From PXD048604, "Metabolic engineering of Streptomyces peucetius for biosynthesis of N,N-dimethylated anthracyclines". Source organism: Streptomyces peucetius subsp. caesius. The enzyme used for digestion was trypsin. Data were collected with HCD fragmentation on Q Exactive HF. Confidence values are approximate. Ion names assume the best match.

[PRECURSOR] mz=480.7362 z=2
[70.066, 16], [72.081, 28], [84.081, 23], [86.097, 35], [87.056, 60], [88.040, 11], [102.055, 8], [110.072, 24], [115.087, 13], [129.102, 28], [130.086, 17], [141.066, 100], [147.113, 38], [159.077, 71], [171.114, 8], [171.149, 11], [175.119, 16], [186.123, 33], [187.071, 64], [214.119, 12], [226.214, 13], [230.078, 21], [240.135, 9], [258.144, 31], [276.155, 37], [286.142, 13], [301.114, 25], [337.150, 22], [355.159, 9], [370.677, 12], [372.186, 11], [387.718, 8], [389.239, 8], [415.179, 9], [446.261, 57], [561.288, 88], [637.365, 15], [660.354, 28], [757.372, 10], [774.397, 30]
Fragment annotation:
147.113 → y1+
276.155 → y2+
389.239 → y3+
446.261 → y4+
561.288 → y5+
660.354 → y6+
774.397 → y7+
187.071 → b2+
301.114 → b3+
129.102 → y1-H2O+
130.086 → y1-NH3+
258.144 → y2-H2O+
757.372 → y7-NH3+
159.077 → a2+
171.114 → internal GL
186.123 → internal NV-CO
214.119 → internal NV
230.078 → internal DN
286.142 → internal DGL
72.081 → imm. V
84.081 → imm. K-NH3
86.097 → imm. L/I
87.056 → imm. N
88.040 → imm. D
102.055 → imm. E
Best match: ADNVDGLEK
Confidence: secure
Calculated monoisotopic mass: 959.4560 Da
Error: +1.9 ppm
Order taken from the database: A1-D2